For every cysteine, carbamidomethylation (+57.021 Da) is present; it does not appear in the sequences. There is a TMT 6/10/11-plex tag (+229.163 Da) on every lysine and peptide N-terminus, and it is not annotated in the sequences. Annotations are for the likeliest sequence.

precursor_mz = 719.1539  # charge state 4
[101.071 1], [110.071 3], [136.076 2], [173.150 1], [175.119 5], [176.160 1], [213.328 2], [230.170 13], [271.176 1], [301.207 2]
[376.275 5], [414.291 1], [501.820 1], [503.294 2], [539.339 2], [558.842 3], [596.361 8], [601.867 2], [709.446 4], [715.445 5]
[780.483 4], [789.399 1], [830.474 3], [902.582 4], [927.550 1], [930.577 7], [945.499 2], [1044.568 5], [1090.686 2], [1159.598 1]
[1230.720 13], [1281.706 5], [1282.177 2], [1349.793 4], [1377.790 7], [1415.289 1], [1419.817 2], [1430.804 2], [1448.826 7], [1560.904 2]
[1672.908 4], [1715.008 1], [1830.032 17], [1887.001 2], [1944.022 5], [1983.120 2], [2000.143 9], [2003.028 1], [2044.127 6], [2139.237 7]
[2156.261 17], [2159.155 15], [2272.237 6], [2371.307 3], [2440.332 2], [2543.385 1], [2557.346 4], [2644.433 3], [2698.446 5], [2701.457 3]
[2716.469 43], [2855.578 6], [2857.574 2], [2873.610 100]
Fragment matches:
- 2873.610: parent
- 1830.032: b11
- 2159.155: b14
- 230.170: tag ion
- 930.577: b5
- 2272.237: b15
- 2044.127: b13
- 1044.568: y9
- 175.119: y1
- 1944.022: y15
- 715.445: y6
- 902.582: a5
- 830.474: y7
- 2371.307: b16
- 945.499: y8
- 503.294: y4
- 2440.332: b17-H2O
- 1715.008: b10
- 1159.598: y10
- 2543.385: y19
- 271.176: y2-NH3
- 101.071: imm. Q
Assignment: TGKGQPSNKEDVDDLVSQLR [secure, 99%]
PTMs: only the fixed ones
Precursor error: +0.1 ppm
Share of listed intensity explained: 51%
Organism: Homo sapiens
Measured neutral mass: 2872.586 Da

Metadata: Sample from Homo sapiens. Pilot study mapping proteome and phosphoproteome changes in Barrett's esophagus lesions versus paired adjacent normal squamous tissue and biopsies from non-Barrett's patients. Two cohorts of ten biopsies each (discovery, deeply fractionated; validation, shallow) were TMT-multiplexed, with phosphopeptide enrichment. The sample: material: esophageal biopsy; multiplexed: Barrett's esophagus, paired adjacent normal and non-Barrett's control biopsies. Proteolysis: trypsin. Mass spectrometer used: Q Exactive HF-X. Where isotope peaks gave a fragment's charge, it was converted to its singly charged m/z.